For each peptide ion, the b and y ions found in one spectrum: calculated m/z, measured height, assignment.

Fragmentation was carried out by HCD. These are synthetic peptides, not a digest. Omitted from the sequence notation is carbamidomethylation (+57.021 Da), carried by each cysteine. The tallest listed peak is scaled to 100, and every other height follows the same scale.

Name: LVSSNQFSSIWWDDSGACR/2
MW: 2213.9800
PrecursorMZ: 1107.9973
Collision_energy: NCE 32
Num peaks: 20
175.119 6 y1
213.160 12 b2
300.192 5 b3
335.150 6 y2
406.187 2 y3
463.208 9 y4
501.267 3 b5
550.240 43 y5
629.325 8 b6
665.267 31 y6
776.394 2 b7
780.294 33 y7
966.373 58 y8
1152.453 100 y9
1265.537 19 y10
1352.569 33 y11
1439.601 54 y12
1586.669 30 y13
1714.728 6 y14
1915.803 3 y16

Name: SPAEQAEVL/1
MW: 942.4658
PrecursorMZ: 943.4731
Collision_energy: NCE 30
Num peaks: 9
185.092 30 b2
231.170 5 y2
256.129 46 b3
385.172 79 b4
513.230 74 b5
559.309 8 y5
584.267 77 b6
713.310 100 b7
812.378 44 b8

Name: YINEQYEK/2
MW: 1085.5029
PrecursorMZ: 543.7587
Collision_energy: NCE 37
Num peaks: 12
147.113 38 y1
276.155 31 y2
277.155 29 b2
391.198 6 b3
439.219 77 y3
520.240 2 b4
567.277 27 y4
648.299 2 b5
696.320 20 y5
810.363 100 y6
811.362 29 b6
923.447 22 y7

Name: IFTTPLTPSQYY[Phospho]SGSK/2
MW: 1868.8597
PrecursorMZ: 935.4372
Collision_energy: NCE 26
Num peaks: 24
147.113 3 y1
234.145 2 y2
261.160 31 b2
291.166 3 y3
362.207 16 b3
378.198 4 y4
463.255 9 b4
548.721 4 y9(2+)
560.308 3 b5
599.245 7 y10(2+)
673.392 4 b6
704.313 85 y12(2+)
754.837 23 y13(2+)
784.291 3 y6
805.361 4 y14(2+)
878.895 2 y15(2+)
912.350 2 y7
999.382 6 y8
1096.435 100 y9
1197.482 30 y10
1310.566 7 y11
1407.619 68 y12
1508.667 4 y13
1609.715 5 y14

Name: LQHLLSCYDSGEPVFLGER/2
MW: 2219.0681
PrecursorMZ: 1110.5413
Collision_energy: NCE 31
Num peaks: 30
175.119 14 y1
242.150 6 b2
304.162 3 y2
361.183 24 y3
379.209 100 b3
474.267 13 y4
492.293 49 b4
605.377 26 b5
621.336 15 y5
692.409 7 b6
720.404 2 y6
817.457 48 y7
852.440 4 b7
946.499 3 y8
989.970 32 y17(2+)
1003.521 9 y9
1015.503 3 b8
1090.553 41 y10
1130.530 6 b9
1205.580 16 y11
1217.562 2 b10
1274.583 2 b11
1368.643 21 y12
1403.626 8 b12
1528.674 21 y13
1599.747 3 b14
1615.706 52 y14
1728.790 40 y15
1841.874 16 y16
1978.933 3 y17